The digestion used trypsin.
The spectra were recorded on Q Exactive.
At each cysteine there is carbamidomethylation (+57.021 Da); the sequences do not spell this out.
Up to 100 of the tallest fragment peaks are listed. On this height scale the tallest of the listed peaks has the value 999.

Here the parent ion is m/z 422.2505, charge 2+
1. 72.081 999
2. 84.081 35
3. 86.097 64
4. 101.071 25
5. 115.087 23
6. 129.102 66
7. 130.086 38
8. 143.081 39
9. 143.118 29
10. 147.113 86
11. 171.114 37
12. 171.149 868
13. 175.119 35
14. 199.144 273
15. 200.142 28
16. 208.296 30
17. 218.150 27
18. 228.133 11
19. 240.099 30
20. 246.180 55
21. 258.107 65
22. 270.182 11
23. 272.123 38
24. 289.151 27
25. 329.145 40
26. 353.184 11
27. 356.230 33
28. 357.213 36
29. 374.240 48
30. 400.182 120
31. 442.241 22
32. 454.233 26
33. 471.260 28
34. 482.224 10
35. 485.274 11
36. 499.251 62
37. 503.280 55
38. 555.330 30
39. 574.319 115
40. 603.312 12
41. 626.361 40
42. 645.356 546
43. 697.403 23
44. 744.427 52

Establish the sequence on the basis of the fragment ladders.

The uncharged mass of the precursor at m/z 422.2505 (2+) is 842.486 Da.

y series, C-terminal end first, starting from the mass of water plus a proton (19.018):
y1 147.113: +128.095 = K
y2 246.180: +99.067 = V
y3 374.240: +128.060 = Q
y4 503.280: +129.040 = E
y5 574.319: +71.039 = A
y6 645.356: +71.037 = A
y7 744.427: +99.071 = V
What is left from the last y ion to MH+: 99.07 = V

b series, reading in from the N-terminus, initial value a proton (1.007):
b2 199.144: +198.137 = a mass that would fit V + V
b3 270.182: +71.038 = A

The peptide comes out as VVAAEQVK, calculated mass 842.486 Da.

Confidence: 99%
What each peak is:
m/z 72.081: immonium V
m/z 84.081: immonium K-NH3
m/z 101.071: immonium Q
m/z 115.087: int(AA-CO)
m/z 129.102: y1-H2O
m/z 130.086: y1-NH3
m/z 143.081: int(AA)
m/z 143.118: int(VA-CO)
m/z 147.113: y1
m/z 171.114: int(VA)
m/z 171.149: a2
m/z 199.144: b2
m/z 228.133: int(QV)
m/z 240.099: int(EQ-H2O)
m/z 246.180: y2
m/z 258.107: int(EQ)
m/z 270.182: b3
m/z 272.123: int(AAE)
m/z 329.145: int(AEQ)
m/z 356.230: y3-H2O
m/z 357.213: y3-NH3
m/z 374.240: y3
m/z 400.182: int(AAEQ)
m/z 485.274: y4-H2O
m/z 503.280: y4
m/z 574.319: y5
m/z 645.356: y6
m/z 744.427: y7